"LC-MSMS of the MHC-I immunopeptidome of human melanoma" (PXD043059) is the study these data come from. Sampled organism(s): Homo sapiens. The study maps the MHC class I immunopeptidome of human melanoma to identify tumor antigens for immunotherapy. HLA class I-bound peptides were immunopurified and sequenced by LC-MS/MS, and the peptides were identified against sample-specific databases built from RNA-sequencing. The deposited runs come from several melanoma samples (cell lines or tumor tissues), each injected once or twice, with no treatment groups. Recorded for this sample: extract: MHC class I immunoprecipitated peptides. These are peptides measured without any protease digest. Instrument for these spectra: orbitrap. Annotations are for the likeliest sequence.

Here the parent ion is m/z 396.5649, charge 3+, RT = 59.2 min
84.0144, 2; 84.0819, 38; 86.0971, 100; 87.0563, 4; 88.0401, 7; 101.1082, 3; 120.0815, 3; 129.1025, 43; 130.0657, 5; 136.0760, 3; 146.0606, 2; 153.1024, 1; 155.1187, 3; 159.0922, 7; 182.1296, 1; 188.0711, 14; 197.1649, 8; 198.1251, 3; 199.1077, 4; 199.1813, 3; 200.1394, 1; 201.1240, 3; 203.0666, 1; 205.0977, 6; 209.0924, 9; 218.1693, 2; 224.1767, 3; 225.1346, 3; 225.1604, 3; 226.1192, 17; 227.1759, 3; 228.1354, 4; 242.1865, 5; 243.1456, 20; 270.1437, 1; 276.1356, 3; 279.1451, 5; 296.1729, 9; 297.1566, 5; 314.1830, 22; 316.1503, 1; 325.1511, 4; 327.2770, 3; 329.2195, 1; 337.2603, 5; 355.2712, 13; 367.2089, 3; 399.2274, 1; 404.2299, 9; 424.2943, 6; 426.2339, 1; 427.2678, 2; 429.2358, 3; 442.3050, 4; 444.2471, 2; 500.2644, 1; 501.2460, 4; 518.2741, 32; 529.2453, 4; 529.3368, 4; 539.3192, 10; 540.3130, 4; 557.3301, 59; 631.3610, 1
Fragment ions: imm(K-17) 84.0819, imm(L/I) 86.0971, imm(N) 87.0563, imm(D) 88.0401, a1 101.1082, imm(W) 159.0922, int(LI-28) 199.1813, int(KA) 200.1394, int(IS) 201.1240, int(SD) 203.0666, y1 205.0977, b2-18 224.1767, b2-17 225.1604, int(LI) 227.1759, int(IN) 228.1354, b2 242.1865, int(NK) 243.1456, y2 276.1356, int(NKA) 314.1830, int(ISD) 316.1503, a3 327.2770, b3-18 337.2603, b3 355.2712, y3 404.2299, b4-18 424.2943, int(INKA) 427.2678, int(LISD) 429.2358, b4 442.3050, y4-18 500.2644, y4-17 501.2460, y4 518.2741, a5 529.3368, b5-18 539.3192, b5 557.3301, y5 631.3610
Assignment: KLISDINKAW (0.99)
Calculated monoisotopic mass: 1186.6710 Da
Precursor mass error: +1.6 ppm
Taxon: Homo sapiens